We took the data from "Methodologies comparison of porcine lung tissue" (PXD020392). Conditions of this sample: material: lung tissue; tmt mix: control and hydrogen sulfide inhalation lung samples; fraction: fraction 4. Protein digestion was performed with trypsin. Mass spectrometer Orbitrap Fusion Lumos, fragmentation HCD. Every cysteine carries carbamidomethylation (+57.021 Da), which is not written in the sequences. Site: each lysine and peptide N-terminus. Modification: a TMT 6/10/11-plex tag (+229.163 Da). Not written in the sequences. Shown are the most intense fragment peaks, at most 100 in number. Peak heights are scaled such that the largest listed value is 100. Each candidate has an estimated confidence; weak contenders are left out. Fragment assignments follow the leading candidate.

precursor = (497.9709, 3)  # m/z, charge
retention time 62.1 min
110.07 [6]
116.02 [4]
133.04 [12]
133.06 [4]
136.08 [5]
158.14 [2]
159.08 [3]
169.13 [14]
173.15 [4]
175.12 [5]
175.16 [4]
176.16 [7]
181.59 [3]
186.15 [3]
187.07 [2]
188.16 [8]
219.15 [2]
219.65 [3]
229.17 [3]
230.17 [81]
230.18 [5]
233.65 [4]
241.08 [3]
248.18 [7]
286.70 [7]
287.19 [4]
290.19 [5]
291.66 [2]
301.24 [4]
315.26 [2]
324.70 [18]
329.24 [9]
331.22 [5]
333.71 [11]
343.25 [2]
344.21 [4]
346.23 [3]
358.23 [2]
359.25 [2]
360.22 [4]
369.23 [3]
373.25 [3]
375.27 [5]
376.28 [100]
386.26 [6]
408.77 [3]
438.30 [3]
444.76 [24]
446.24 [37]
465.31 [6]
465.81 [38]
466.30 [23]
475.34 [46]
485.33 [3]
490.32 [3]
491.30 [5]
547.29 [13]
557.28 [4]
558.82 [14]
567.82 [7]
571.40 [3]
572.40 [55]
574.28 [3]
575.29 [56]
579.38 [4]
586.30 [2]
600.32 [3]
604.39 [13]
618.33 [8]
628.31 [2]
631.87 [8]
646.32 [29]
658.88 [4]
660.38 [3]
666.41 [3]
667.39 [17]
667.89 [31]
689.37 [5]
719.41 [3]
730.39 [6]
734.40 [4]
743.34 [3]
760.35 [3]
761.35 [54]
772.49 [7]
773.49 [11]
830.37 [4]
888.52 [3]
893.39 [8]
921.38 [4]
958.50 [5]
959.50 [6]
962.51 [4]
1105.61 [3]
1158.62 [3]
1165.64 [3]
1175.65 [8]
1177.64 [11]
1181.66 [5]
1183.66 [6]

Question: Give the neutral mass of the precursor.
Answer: Mass (neutral) 1490.891 Da, computed as (m/z − 1.00728) × 3.

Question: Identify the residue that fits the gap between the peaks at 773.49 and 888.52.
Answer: It works out to 115.03, which fits aspartate (D) (residue mass 115.03).

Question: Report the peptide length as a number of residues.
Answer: 7 residues in total.

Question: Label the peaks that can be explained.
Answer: 376.28 -> y1, 230.17 -> intact tag, 444.76 -> b4^2+, 558.82 -> b6^2+, 604.39 -> y3, 773.49 -> b3, 491.30 -> y2, 287.19 -> b1, 888.52 -> b4, 719.41 -> y4, 359.25 -> y1-NH3

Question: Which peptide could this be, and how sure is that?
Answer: {"GKEDLDK": "confident, 98%"}
Further peaks fit a co-eluting peptide: TDEADCPVK, 3+, precursor 498.26. Ions: 446.24 -> b2, 475.34 -> y2, 572.40 -> y3, 575.29 -> b3, 646.32 -> b4, 761.35 -> b5, 921.38 -> b6